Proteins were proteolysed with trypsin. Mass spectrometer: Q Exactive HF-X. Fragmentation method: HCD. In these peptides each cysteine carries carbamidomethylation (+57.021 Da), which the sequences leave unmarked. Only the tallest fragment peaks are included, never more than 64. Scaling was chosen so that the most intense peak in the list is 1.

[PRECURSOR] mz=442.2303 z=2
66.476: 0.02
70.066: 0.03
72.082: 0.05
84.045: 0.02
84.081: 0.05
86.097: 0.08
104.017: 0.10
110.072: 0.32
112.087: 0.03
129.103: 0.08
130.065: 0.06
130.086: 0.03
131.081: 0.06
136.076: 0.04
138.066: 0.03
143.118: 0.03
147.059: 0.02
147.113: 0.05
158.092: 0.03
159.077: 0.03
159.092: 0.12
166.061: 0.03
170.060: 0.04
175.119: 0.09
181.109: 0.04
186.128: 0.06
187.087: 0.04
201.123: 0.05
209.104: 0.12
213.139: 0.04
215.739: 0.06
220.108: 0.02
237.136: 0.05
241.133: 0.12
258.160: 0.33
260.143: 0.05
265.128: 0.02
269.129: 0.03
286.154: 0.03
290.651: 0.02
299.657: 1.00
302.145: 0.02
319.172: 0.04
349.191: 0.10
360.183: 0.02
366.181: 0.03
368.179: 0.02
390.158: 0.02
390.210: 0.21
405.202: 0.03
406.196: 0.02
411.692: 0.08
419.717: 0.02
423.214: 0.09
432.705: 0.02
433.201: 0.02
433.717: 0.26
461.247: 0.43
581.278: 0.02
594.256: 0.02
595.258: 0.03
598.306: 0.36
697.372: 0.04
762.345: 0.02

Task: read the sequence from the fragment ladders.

From precursor m/z 442.2303 and charge 2+, the neutral mass comes to 882.446 Da.

The y series goes from the C-terminus, and its starting value is water plus a proton (19.018):
y1 175.119: +156.101 = R
y3 319.172: +144.053 = maybe G + S; order not shown
y4 390.210: +71.038 = A
y5 461.247: +71.037 = A
y6 598.306: +137.059 = H
y7 697.372: +99.066 = V
The last y ion falls 186.08 short of MH+, which corresponds to W

b ions, from the N-terminus, starting at a proton (1.007):
b2 286.154: +285.147 = maybe E + R, or V + W; order not shown
b3 423.214: +137.060 = H

What the steps support is WVHAA(144.053 Da)R; they leave the rest open.

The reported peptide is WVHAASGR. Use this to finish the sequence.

144.053: SG, 144.053 by calculation
Its calculated mass is 882.446 Da, and the precursor gives 882.446.

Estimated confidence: firm, 99%
What each peak is:
72.08 immonium V
110.07 immonium H
112.09 immonium R-NH3
131.08 internal AS-CO
158.09 y1-NH3
159.08 internal AS
159.09 immonium W
175.12 y1
181.11 internal HA-CO
209.10 internal HA
237.14 internal VH
258.16 a2
286.15 b2
290.65 y6-H2O++
299.66 y6++
302.15 y3-NH3
319.17 y3
349.19 y7++
390.21 y4
405.20 b3-H2O
423.21 b3
433.72 prec-NH3++
461.25 y5
581.28 y6-NH3
598.31 y6
697.37 y7